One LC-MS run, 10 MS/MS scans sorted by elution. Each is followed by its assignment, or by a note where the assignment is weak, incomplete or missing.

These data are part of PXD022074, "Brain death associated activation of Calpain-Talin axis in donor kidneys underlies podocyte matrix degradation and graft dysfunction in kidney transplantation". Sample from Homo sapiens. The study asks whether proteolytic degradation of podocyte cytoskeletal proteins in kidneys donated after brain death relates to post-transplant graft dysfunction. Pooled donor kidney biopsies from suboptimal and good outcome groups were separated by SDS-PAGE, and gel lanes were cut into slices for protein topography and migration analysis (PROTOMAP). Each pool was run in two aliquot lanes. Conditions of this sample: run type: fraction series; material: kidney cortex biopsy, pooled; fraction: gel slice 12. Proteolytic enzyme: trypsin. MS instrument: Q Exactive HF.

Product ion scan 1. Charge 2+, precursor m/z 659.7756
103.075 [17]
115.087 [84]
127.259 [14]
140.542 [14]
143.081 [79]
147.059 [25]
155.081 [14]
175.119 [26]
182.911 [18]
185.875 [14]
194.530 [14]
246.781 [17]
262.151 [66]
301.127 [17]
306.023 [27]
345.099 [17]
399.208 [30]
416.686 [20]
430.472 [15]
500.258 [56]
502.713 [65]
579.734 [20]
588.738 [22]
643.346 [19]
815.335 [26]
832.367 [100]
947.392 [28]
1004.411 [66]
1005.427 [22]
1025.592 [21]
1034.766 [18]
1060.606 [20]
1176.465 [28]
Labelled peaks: 175.119 -> y_1+ +R; 262.151 -> y_2+ +S; 399.208 -> y_3+ +H; 500.258 -> y_4+ +T; 832.367 -> y_7+ +C[+71.0371]GT; 416.686 -> y_7++; 947.392 -> y_8+ +D; 1004.411 -> y_9+ +G; 502.713 -> y_9++; 1176.465 -> y_11+ +GD; 588.738 -> y_11++; 143.081 -> b_2+ +AA; 815.335 -> y_7-NH3+; 579.734 -> y_11-H2O++; 115.087 -> a_2+
Leading candidate: AAGDGDC[+71.0371]GTTHSR (70%); else anything else (30%)

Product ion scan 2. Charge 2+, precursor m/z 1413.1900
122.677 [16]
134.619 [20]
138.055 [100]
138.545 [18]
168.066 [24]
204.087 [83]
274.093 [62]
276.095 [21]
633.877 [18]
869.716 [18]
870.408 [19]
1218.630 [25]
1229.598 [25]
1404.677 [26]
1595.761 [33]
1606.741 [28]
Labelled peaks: 1218.630 -> y_12+; 1595.761 -> y_15+ +YVD; 1229.598 -> b_10+; 1606.741 -> b_13+ +YVD
Leading candidate: TYTIRNEHVDYVDVGGAYVGPTQNR at M+1 (60%); else anything else (40%)

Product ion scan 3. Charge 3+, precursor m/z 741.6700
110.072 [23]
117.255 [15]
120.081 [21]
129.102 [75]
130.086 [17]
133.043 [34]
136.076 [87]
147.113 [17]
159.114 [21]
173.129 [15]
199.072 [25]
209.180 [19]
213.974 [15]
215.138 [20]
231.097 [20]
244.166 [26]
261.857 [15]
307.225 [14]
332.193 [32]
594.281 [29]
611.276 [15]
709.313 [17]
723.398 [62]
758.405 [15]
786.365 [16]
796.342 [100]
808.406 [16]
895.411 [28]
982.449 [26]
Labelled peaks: 147.113 -> y_1+ +K; 332.193 -> y_3+ +NA; 594.281 -> y_5+ +FD; 709.313 -> y_6+ +D; 796.342 -> y_7+ +S; 895.411 -> y_8+ +V; 982.449 -> y_9+ +S; 129.102 -> y_1-H2O+; 130.086 -> y_1-NH3+; 199.072 -> b_2-H2O+; 786.365 -> b_8-H2O+; 231.097 -> internal-ET; 120.081 -> F immonium; 133.043 -> C(cam) immonium; 136.076 -> Y immonium
Leading candidate: ESETTKGAYC[+57.0215]LSVSDFDNAK at M+1 (90%)
Intensity explained: 65%
Cleavages seen: 7 of 19
Species: Homo sapiens

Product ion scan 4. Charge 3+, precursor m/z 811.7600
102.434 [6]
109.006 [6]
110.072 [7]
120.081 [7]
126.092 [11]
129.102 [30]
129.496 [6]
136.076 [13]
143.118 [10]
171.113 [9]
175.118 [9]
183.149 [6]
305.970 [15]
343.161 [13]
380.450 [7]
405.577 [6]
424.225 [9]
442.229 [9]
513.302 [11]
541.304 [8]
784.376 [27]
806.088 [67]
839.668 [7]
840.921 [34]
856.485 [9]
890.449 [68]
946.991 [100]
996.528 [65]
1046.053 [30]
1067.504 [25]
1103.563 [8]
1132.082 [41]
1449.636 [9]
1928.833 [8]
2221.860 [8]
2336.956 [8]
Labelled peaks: 175.118 -> y_1+ +R; 1067.504 -> y_10+; 784.376 -> y_14++; 840.921 -> y_15++ +L; 890.449 -> y_16++ +V; 946.991 -> y_17++ +I; 996.528 -> y_18++ +V; 1046.053 -> y_19++ +V; 1103.563 -> y_20++ +D; 1132.082 -> y_21++ +G; 171.113 -> b_1+ +[+42.0106]-K; 343.161 -> b_3+ +GD; 442.229 -> b_4+ +V; 541.304 -> b_5+ +V; 143.118 -> a_1+; 513.302 -> a_5+; 806.088 -> parent-NH3+++; 120.081 -> F immonium
Leading candidate: [+42.0106]-KGDVVIVLTGWRPGSGFTNTMR (30%); else K[+42.0106]GDVVIVLTGWRPGSGFTNTMR (10%); else anything else (60%)

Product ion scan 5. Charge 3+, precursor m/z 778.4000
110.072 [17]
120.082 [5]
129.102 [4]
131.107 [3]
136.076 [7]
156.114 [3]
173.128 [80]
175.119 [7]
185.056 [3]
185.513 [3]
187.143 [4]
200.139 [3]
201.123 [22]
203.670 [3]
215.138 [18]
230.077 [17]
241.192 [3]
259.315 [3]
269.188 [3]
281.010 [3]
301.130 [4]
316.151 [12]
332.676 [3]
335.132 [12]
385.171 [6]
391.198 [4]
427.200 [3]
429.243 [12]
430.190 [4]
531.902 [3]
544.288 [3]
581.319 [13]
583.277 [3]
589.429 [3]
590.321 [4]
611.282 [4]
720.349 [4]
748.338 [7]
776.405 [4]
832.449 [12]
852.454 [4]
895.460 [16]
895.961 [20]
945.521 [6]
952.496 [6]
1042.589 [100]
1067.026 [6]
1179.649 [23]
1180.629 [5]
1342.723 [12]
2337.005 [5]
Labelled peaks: 175.119 -> y_1+ +R; 832.449 -> y_8+; 945.521 -> y_9+ +L; 1042.589 -> y_10+ +P; 1179.649 -> y_11+ +H; 590.321 -> y_11++; 1342.723 -> y_12+ +Y; 895.961 -> y_16++; 952.496 -> y_17++ +L; 1067.026 -> y_19++ +DN; 201.123 -> b_2+ +SL; 316.151 -> b_3+ +D; 430.190 -> b_4+ +N; 429.243 -> y_4-NH3+; 581.319 -> y_11-H2O++; 583.277 -> b_6-NH3+; 173.128 -> a_2+; 230.077 -> internal-DN; 301.130 -> internal-YH; 110.072 -> H immonium; 136.076 -> Y immonium
Leading candidate: SLDNLGYN[+0.9840]LYHPLGSELASIR (85%); else anything else (15%)
Mass error: +3.5 ppm
Intensity explained: 72%
Cleavages seen: 10 of 20
Species: Homo sapiens

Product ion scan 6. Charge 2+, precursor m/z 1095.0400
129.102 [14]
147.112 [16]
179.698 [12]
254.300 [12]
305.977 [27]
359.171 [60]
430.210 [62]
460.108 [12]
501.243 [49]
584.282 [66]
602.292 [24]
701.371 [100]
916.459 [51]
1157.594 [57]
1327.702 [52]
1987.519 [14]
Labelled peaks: 701.371 -> y_6+; 916.459 -> y_9+ +GGT; 1157.594 -> y_12+ +GAI; 1327.702 -> y_14+ +GI; 359.171 -> b_3+ +[+26.0157]-FGQ; 430.210 -> b_4+ +A; 501.243 -> b_5+ +A; 602.292 -> b_6+ +T; 584.282 -> b_6-H2O+
Leading candidate: [+26.0157]-FGQAATMEGIGAIGGTPPAFNR (40%); else anything else (60%)

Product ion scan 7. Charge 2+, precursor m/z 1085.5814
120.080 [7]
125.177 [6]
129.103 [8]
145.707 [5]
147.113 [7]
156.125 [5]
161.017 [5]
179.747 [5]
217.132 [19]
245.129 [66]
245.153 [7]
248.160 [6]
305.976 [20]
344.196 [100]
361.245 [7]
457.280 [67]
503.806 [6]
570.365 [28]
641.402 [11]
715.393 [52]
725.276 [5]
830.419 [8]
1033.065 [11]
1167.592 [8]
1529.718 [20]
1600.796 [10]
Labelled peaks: 147.113 -> y_1+ +K; 248.160 -> y_2+ +T; 361.245 -> y_3+ +L; 715.393 -> y_6+ +PEQ; 830.419 -> y_7+ +D; 1167.592 -> y_10+ +LSH; 1600.796 -> y_14+; 245.129 -> b_2+ +[+26.0157]-AF; 344.196 -> b_3+ +V; 457.280 -> b_4+ +I; 570.365 -> b_5+ +L; 641.402 -> b_6+ +A; 129.103 -> y_1-H2O+; 217.132 -> a_2+; 120.080 -> F immonium
Leading candidate: [+26.0157]-AFVILASQFLSHDPEQLTK (90%)
Mass error: +0.6 ppm
Intensity explained: 81%
Cleavages seen: 11 of 18
Species: Homo sapiens

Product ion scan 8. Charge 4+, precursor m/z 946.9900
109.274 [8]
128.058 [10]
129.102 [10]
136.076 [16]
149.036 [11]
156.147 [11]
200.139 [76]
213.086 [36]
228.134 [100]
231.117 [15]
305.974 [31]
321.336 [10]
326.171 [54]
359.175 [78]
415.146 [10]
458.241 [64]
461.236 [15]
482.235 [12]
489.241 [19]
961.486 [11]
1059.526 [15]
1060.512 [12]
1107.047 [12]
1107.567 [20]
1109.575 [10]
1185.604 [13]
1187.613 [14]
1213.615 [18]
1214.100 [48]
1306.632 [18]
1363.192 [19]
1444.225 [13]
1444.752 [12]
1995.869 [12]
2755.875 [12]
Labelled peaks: 482.235 -> y_4+; 1059.526 -> y_9+; 1187.613 -> y_10+ +K; 1107.047 -> y_18++; 1213.615 -> y_21++ +GGV; 1306.632 -> y_23++ +N[+0.9840]A; 1109.575 -> y_29+++; 228.134 -> b_2+ +NI; 359.175 -> b_3+ +M; 458.241 -> b_4+ +V; 1363.192 -> b_24++; 200.139 -> a_2+; 213.086 -> internal-PD; 231.117 -> internal-MV; 326.171 -> internal-IPD; 136.076 -> Y immonium
Leading candidate: NIMVIPDLYLN[+0.9840]AGGVTVSYFEWLKNLNHVSYGR at M+1 (35%); else NIMVIPDLYLNAGGVTVSYFEWLKNLNHVSYGR at M+2 (25%); else NIMVIPDLYLNAGGVTVSYFEWLKN[+0.9840]LNHVSYGR at M+1 (15%); else NIMVIPDLYLNAGGVTVSYFEWLKNLN[+0.9840]HVSYGR at M+1 (10%)
Species: Homo sapiens

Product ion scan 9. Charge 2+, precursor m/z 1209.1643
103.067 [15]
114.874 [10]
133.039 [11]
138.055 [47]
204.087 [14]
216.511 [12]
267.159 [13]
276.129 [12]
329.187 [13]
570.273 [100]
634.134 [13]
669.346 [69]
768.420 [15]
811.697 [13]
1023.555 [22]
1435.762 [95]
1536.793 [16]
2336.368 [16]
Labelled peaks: 329.187 -> y_3+ +PGR; 1023.555 -> y_10+; 1435.762 -> y_14+; 1536.793 -> y_15+ +T; 570.273 -> b_5+; 669.346 -> b_6+ +V; 768.420 -> b_7+ +V
Leading candidate: [+42.0106]-ALDLDVVLTPMLAPALDLNAPGR (35%); else anything else (65%)

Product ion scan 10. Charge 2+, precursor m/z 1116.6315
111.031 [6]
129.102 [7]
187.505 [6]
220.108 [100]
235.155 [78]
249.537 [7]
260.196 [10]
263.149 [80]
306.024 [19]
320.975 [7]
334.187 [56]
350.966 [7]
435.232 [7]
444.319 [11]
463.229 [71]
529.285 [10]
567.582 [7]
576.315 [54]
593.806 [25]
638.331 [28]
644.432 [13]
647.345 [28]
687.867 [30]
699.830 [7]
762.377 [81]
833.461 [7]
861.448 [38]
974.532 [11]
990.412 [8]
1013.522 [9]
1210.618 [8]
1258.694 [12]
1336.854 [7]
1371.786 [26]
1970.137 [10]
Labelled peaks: 260.196 -> y_2+ +IK; 444.319 -> y_4+ +LA; 644.432 -> y_6+ +SI; 263.149 -> b_2+ +[+26.0157]-VH; 334.187 -> b_3+ +A; 463.229 -> b_4+ +E; 576.315 -> b_5+ +L; 647.345 -> b_6+ +A; 762.377 -> b_7+ +D; 861.448 -> b_8+ +V; 974.532 -> b_9+ +L; 638.331 -> b_12++ +TEA; 687.867 -> b_13++ +V; 129.102 -> y_1-H2O+; 529.285 -> b_10-H2O++; 593.806 -> b_11-H2O++; 235.155 -> a_2+; 435.232 -> a_4+
Leading candidate: [+26.0157]-VHAELADVLTEAVVDSILAIK (90%)
Mass error: +3.2 ppm
Intensity explained: 72%
Cleavages seen: 13 of 20
Species: Homo sapiens